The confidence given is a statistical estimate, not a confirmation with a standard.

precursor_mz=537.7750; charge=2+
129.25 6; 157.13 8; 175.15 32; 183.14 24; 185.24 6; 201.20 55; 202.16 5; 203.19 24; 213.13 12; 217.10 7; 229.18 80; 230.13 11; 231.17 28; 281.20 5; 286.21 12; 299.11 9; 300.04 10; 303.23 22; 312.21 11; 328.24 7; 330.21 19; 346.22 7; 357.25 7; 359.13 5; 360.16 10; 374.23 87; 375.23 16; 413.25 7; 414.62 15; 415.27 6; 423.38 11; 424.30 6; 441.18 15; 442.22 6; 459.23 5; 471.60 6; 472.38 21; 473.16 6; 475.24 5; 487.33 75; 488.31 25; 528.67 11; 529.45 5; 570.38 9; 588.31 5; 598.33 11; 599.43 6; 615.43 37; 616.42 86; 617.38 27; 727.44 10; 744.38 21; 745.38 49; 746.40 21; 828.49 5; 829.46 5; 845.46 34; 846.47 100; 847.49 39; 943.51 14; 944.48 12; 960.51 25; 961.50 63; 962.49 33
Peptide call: [+42.0106]-AESKEEAIR
Assignment confidence: 80%
Runners-up: [+42.0106]-ASEKEEAIR (10%); KAEEEELAR (10%)
Measured neutral mass: 1073.535 Da
Assigned peaks (top candidate): 175.15 (y(1)), 488.31 (y(4)), 617.38 (y(5)), 745.38 (y(6)), 961.50 (y(8)), 330.21 (b(3)), 157.13 (y(1)-H2O), 727.44 (y(6)-H2O), 943.51 (y(8)-H2O), 472.38 (y(8)-H2O++), 312.21 (b(3)-H2O), 441.18 (b(4)-NH3), 528.67 (prec-H2O++), 746.40 (y(6) isotope), 962.49 (y(8) isotope)

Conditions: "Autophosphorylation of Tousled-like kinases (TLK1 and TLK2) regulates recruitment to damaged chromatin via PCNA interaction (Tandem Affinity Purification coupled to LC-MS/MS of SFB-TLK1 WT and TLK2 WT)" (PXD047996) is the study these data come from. Sample from Homo sapiens. Sample conditions: strain: HEK293T; material: cell lysate, soluble fraction; genotype: overexpression of SFB-tagged TLK2 wild type; treatment: bait SFB-TLK2; time: 24 hours after transfection; medium: DMEM with 10% fetal bovine serum; extract: tandem affinity purification (streptavidin, S-protein). Tandem mass spectra were obtained on Orbitrap Fusion. Low-resolution MS/MS; allow 0.5 m/z on fragment masses.